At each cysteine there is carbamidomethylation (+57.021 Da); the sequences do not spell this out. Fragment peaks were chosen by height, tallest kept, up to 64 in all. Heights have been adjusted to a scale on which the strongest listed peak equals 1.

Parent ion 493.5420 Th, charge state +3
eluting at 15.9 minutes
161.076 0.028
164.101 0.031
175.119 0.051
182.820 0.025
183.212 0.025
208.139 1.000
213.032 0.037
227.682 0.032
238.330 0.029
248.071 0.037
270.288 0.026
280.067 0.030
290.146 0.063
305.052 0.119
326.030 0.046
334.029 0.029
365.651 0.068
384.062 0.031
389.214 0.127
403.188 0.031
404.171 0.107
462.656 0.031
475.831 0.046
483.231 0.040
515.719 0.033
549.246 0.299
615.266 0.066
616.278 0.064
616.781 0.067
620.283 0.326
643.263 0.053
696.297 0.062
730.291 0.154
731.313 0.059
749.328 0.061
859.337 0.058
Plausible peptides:
1. SCRPNDEACVRD [almost certain]
PTMs: only the fixed ones
Elemental formula: C55H91N21O23S2
Matched intensity: 49%
Bond coverage: 9 of 11
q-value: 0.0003
Protein: Fibulin-1 (Fbln1, Q08879)
Species: Mus musculus
Termini: one end was not made by the enzyme
Residues whose order the peaks leave open: P4-N5, R11-D12
Peak identities:
161.076 0.028 unknown
164.101 0.031 unknown
175.119 0.051 unknown
182.820 0.025 unknown
183.212 0.025 unknown
208.139 1.000 unknown
213.032 0.037 unknown
227.682 0.032 unknown
238.330 0.029 unknown
248.071 0.037 b2
270.288 0.026 unknown
280.067 0.030 unknown
290.146 0.063 y2
305.052 0.119 unknown
326.030 0.046 unknown
334.029 0.029 unknown
365.651 0.068 b6^2+
384.062 0.031 unknown
389.214 0.127 y3
403.188 0.031 unknown
404.171 0.107 b3
462.656 0.031 unknown
475.831 0.046 unknown
483.231 0.040 internal RPND
515.719 0.033 unknown
549.246 0.299 y4
615.266 0.066 b5
616.278 0.064 y10^2+
616.781 0.067 y10^2+ isotope
620.283 0.326 y5
643.263 0.053 unknown
696.297 0.062 y11^2+
730.291 0.154 b6
731.313 0.059 y6-H2O
749.328 0.061 y6
859.337 0.058 b7

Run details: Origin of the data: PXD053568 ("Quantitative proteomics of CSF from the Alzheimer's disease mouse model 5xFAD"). Sampled organism(s): Mus musculus. Enzyme used for proteolysis: trypsin. MS/MS on Q Exactive HF, fragmentation by HCD.